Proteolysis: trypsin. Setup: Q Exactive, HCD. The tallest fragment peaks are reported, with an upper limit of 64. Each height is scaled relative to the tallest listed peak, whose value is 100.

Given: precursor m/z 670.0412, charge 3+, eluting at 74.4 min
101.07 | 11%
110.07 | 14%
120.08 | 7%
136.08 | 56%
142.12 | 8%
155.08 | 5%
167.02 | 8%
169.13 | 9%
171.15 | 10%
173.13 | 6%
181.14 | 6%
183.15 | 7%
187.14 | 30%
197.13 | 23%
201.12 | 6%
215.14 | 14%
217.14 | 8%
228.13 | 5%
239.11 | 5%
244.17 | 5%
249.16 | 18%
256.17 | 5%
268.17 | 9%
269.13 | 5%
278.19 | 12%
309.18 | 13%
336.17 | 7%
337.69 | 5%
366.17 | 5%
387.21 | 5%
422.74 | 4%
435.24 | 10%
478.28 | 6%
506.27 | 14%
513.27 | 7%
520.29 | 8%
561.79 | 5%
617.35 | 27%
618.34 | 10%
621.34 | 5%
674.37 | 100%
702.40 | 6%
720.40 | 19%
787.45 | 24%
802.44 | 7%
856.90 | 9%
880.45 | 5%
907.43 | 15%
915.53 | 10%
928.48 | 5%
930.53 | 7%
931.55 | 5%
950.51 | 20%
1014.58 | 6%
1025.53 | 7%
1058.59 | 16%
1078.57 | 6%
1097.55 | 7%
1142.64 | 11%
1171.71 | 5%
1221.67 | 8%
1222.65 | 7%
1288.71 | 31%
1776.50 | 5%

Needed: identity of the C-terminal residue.
R (arginine).

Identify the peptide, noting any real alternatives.
ITAPTHVPLQYIGPNQPR[Label:13C(6)] 99%

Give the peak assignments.
181.14 = y1; 278.19 = y2; 520.29 = y4; 617.35 = y5; 309.18 = y5²⁺; 674.37 = y6; 337.69 = y6²⁺; 787.45 = y7; 950.51 = y8; 1078.57 = y9; 1288.71 = y11; 215.14 = b2; 621.34 = b6; 720.40 = b7; 930.53 = b9; 1058.59 = b10; 1221.67 = b11; 197.13 = b2-H2O; 268.17 = b3-H2O; 702.40 = b7-H2O; 187.14 = a2; 155.08 = int GP; 239.11 = int TH; 269.13 = int GPN; 336.17 = int PTH; 435.24 = int PTHV; 101.07 = imm(Q); 110.07 = imm(H); 136.08 = imm(Y)

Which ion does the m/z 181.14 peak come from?
At m/z 181.14 the ion is y1, which denotes the last residue (R), charge 1+.

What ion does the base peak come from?
m/z 674.37 is due to y6, that is, the last 6 residues (GPNQPR), charge 1+.

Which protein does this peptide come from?
Serine--tRNA ligase, mitochondrial (SARS2, Q9NP81), residues 490 to 507.